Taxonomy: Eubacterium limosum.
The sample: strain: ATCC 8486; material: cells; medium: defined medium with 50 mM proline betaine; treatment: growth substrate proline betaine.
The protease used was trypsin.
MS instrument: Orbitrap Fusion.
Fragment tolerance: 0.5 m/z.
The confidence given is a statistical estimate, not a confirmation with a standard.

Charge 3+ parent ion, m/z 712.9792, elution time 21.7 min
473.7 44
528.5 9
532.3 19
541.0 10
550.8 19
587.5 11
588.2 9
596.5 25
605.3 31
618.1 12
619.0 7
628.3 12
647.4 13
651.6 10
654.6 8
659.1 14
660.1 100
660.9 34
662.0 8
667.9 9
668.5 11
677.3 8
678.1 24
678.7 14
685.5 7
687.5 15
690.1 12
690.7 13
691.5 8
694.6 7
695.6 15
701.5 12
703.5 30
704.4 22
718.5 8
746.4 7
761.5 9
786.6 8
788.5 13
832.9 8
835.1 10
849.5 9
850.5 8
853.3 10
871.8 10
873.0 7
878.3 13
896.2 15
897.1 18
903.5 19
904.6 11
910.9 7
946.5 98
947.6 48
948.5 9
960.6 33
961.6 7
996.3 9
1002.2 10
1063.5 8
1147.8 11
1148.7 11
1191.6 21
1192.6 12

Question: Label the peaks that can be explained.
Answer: 647.4 -> y5; 718.5 -> y6; 849.5 -> y7; 946.5 -> y8; 473.7 -> y8++; 618.1 -> y10++; 832.9 -> y14++; 910.9 -> y15++; 788.5 -> b7; 903.5 -> b8; 1063.5 -> b9; 532.3 -> b9++; 1191.6 -> b10; 596.5 -> b10++; 896.2 -> b15++; 960.6 -> b16++; 904.6 -> b8 iso1; 947.6 -> y8 iso1; 1192.6 -> b10 iso1

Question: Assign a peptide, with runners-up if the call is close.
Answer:
  NSDRPAFDC[Carbamidomethyl]QPMAYHEAK (0.99)

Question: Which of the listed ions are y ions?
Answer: y5, y6, y7, y8, y10, y14 and y15.

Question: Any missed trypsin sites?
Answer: No missed cleavages.

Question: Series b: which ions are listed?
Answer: b7, b8, b9, b10, b15 and b16.

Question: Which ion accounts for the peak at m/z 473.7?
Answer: m/z 473.7 = y8++; the last 8 residues (PMAYHEAK), charge 2+.